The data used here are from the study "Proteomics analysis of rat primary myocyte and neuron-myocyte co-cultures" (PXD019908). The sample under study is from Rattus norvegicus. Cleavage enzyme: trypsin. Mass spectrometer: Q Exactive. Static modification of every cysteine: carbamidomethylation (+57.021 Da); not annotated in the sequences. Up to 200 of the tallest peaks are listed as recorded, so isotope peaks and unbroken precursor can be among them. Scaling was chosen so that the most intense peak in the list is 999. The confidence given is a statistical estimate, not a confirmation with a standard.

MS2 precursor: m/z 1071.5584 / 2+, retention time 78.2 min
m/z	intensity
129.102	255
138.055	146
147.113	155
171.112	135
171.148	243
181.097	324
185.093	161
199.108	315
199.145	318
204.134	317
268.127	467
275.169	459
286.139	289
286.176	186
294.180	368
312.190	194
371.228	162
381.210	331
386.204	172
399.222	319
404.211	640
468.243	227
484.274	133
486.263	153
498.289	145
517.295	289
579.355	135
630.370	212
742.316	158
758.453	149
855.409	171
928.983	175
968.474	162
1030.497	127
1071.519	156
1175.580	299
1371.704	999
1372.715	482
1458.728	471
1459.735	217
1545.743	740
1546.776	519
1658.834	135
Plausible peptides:
- VVSPTISSPVCQEQLIEAGK [99%]
Modifications: only the fixed ones
Formula: C92H156N24O32S
Precursor error: -0.7 ppm
Cleavages seen: 14 of 19
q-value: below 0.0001
Source protein: Talin 2 (Tln2, D3ZA84)
Measured neutral mass: 2141.102 Da
Ions assigned: y1-H2O 129.102, y1 147.113, internal-PT-CO 171.112, a2 171.148, internal-PT-H2O 181.097, internal-SP 185.093, internal-PT 199.108, b2 199.145, y2 204.134, internal-SPT-H2O 268.127, y3 275.169, internal-SPT 286.139, b3 286.176, internal-PTI-H2O 294.180, internal-PTI 312.190, y4-H2O 386.204, internal-SPTI 399.222, y4 404.211, b5 484.274, y5 517.295, b6-H2O 579.355, y6 630.370, internal-PVCQEQ 742.316, y7 758.453, y17^2 928.983, y10 1175.580, y12 1371.704, y12 13C 1372.715, y13 1458.728, y13 13C 1459.735, y14 1545.743, y15 1658.834